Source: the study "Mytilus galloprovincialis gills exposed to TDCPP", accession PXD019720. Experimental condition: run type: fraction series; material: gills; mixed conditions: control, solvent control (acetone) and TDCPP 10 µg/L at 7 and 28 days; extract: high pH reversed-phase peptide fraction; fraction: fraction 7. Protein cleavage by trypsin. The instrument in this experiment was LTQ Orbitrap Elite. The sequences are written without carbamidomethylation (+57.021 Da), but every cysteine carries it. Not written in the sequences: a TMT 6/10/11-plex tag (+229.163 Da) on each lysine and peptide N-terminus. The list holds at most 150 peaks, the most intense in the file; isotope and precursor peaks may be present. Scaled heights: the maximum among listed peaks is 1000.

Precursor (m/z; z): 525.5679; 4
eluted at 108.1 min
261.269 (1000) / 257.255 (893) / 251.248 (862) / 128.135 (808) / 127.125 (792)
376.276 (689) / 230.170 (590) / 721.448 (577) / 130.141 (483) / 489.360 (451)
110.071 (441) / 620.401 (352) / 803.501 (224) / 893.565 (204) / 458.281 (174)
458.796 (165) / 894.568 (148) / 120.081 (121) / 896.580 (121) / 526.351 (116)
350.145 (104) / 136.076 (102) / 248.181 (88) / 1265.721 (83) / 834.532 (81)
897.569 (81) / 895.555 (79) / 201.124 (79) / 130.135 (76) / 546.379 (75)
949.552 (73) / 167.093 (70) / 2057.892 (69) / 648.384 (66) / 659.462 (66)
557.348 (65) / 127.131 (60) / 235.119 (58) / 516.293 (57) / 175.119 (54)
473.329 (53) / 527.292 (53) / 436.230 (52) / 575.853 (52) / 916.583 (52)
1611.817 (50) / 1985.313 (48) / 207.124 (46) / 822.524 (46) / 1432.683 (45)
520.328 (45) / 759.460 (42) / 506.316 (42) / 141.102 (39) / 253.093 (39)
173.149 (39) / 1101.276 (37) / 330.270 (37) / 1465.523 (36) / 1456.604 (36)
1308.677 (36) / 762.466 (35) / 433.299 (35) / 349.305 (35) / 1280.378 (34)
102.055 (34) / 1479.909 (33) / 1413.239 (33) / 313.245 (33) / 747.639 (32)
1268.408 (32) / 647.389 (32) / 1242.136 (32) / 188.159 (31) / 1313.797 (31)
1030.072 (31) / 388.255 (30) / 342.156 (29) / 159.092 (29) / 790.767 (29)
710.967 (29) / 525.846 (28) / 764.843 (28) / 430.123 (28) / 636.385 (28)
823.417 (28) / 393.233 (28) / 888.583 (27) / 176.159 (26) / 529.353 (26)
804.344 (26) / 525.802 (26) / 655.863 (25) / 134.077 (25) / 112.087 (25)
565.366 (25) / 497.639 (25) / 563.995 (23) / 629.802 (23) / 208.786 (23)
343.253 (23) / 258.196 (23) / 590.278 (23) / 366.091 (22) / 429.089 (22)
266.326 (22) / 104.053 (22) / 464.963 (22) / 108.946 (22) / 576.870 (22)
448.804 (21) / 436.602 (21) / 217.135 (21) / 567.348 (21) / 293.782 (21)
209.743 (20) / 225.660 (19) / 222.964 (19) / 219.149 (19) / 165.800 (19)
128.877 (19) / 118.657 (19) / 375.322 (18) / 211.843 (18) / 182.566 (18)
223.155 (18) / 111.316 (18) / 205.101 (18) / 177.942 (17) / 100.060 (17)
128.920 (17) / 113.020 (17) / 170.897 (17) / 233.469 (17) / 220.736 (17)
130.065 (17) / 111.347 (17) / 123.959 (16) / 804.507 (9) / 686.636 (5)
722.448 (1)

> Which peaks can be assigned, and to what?
102.06	Imm-E
104.05	Imm-M
110.07	Imm-H
127.13	reporter ion
127.13	reporter ion
128.14	reporter ion
130.14	reporter ion
130.14	reporter ion
230.17	whole tag
350.15	int(PHD)
376.28	y1+
458.80	b4++
489.36	y2+
575.85	b6++
620.40	y3+
721.45	y4+
722.45	y4+ isotope
803.50	b3+
804.51	b3+ isotope
834.53	y5+
916.58	b4+
949.55	y6+
1265.72	b7+

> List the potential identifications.
KSELPHDITMIK
Confidence in the match: secure

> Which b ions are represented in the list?
b3, b4, b6 and b7.

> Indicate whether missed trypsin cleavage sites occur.
The chain stayed uncut after K1, which makes 1.

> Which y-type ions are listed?
y1, y2, y3, y4, y5 and y6.

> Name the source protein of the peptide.
Uncharacterized protein (MGAL_10B066858, A0A8B6HH42), residues 347 to 358.